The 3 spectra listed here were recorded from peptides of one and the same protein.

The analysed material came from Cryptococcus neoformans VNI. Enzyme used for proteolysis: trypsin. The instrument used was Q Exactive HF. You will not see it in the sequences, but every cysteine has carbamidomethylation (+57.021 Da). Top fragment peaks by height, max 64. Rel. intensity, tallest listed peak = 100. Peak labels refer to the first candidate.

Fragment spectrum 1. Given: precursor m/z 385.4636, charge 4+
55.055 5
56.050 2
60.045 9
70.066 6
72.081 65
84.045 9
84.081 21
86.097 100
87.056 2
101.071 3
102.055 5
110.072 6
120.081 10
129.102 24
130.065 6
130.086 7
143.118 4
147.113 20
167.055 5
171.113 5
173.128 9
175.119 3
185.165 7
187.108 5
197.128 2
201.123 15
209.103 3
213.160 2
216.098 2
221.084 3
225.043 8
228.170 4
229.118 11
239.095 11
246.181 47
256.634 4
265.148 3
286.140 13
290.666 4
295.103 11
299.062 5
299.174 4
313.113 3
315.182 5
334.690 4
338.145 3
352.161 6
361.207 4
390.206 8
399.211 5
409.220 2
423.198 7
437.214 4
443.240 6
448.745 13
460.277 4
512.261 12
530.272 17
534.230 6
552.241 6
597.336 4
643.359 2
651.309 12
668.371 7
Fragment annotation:
Imm-S: 60.045
Imm-V: 72.081
Imm-E-H2O: 84.045
Imm-K-NH3: 84.081
Imm-L/I: 86.097
Imm-Q: 101.071
Imm-E: 102.055
Imm-H: 110.072
y1-H2O: 129.102
y1-NH3: 130.086
y1: 147.113
internal SL-CO: 173.128
internal LV-CO: 185.165
internal SL: 201.123
internal AH: 209.103
internal LV: 213.160
internal QS: 216.098
y2-H2O: 228.170
internal VE: 229.118
y2: 246.181
b4-H2O 2+: 256.634
y5 2+: 299.174
b2: 315.182
y6 2+: 334.690
internal EAH: 338.145
internal HVD: 352.161
y3: 361.207
y7-H2O 2+: 390.206
y7 2+: 399.211
internal AHVD: 423.198
internal VEAH: 437.214
b3: 443.240
y8 2+: 448.745
y4: 460.277
b4-H2O: 512.261
b4: 530.272
y5: 597.336
b5: 643.359
y6: 668.371
Matches:
  KWQSLVEAHVDVK (prob. 0.99)

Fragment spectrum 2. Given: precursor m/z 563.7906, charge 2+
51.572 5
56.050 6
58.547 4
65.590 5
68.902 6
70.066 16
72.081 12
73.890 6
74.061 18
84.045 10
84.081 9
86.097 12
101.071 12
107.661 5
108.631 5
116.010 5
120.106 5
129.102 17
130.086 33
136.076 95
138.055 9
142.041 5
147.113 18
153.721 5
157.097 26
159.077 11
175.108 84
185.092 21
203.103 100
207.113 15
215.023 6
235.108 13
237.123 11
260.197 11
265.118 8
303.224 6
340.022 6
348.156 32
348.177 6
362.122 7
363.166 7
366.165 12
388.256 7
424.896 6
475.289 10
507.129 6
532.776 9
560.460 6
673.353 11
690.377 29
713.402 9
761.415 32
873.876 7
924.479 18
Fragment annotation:
a1: 74.061
Imm-Q-NH3: 84.045
Imm-K-NH3: 84.081
Imm-L/I: 86.097
Imm-Q: 101.071
y1-H2O: 129.102
y1-NH3: 130.086
Imm-Y: 136.076
y1: 147.113
a2: 175.108
b2-H2O: 185.092
b2: 203.103
internal YA-CO: 207.113
internal YA: 235.108
internal TY-CO: 237.123
y2: 260.197
internal TY: 265.118
b3-H2O: 348.156
internal YAQ: 363.166
b3: 366.165
y3: 388.256
y4: 475.289
y6-NH3: 673.353
y6: 690.377
y7: 761.415
y8: 924.479
Matches:
  TTYAQSSQLK (prob. 0.99)

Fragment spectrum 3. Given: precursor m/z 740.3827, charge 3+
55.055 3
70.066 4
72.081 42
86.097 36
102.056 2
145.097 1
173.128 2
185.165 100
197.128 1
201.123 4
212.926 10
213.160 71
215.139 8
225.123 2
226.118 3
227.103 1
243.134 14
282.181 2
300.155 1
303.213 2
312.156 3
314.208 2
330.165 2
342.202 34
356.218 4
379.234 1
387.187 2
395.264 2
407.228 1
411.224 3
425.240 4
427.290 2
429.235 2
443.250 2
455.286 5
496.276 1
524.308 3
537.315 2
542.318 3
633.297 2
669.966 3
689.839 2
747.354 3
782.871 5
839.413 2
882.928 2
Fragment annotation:
Imm-V: 72.081
Imm-L/I: 86.097
Imm-E: 102.056
internal LS-CO: 173.128
a2: 185.165
internal LS: 201.123
b2: 213.160
internal LE-CO: 215.139
internal LE-H2O: 225.123
internal LE: 243.134
internal LAD: 300.155
y2: 303.213
internal ELS-H2O: 312.156
a3: 314.208
internal ELS: 330.165
b3: 342.202
internal LEL: 356.218
internal SLAD: 387.187
a4: 427.290
internal LELS: 443.250
b4: 455.286
b5-H2O: 524.308
y4: 537.315
b5: 542.318
y10 2+: 633.297
y11 2+: 689.839
y12 2+: 747.354
y13 2+: 782.871
y14 2+: 839.413
y15 2+: 882.928
Matches:
  VLELSLADLNNDQEQSFRK (prob. 0.99)

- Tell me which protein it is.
  Small ribosomal subunit protein eS1 (RPS1, J9VLP5).

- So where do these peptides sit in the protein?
  VLELSLADLNNDQEQSFRK (65-83), KWQSLVEAHVDVK (116-128), TTYAQSSQLK (153-162).

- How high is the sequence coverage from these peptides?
  Covered: 42 of 259 residues = 16%.